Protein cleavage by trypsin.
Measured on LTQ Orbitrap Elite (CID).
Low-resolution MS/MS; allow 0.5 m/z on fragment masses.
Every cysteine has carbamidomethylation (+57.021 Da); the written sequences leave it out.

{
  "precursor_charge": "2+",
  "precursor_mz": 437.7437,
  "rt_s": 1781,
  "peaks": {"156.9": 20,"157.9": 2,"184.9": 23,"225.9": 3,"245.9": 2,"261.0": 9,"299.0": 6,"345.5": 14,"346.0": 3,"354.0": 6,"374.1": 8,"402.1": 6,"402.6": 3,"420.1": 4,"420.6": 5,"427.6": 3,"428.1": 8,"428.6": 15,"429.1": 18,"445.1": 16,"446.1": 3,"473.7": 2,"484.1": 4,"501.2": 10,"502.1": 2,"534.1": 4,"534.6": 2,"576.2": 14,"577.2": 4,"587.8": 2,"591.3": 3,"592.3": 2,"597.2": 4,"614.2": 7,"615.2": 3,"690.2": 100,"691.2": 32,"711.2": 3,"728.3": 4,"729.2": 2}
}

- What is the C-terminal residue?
  It is lysine (K).

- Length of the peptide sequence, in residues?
  A total of 8 residues.

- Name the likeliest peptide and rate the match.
  ALNMAINK, confident, 99%

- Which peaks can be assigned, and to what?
  156.9 → a_2
184.9 → b_2
261.0 → y_2
299.0 → b_3
345.5 → y_6^2+
374.1 → y_3
428.1 → y_4-NH3
428.6 → precursor-H2O^2+
445.1 → y_4
446.1 → y_4 isotope
484.1 → b_5-NH3
501.2 → b_5
502.1 → b_5 isotope
576.2 → y_5
577.2 → y_5 isotope
597.2 → b_6-NH3
614.2 → b_6
615.2 → b_6 isotope
690.2 → y_6
691.2 → y_6 isotope
711.2 → b_7-NH3
728.3 → b_7
729.2 → b_7 isotope

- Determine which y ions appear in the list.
  y2, y3, y4, y5 and y6.

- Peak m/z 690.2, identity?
  The ion y_6 gives the peak at m/z 690.2; it corresponds to the last 6 residues (NMAINK), charge 1+.

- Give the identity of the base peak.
  m/z 690.2 is due to y_6, that is, the last 6 residues (NMAINK), charge 1+.

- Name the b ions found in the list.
  b2, b3, b5, b6 and b7.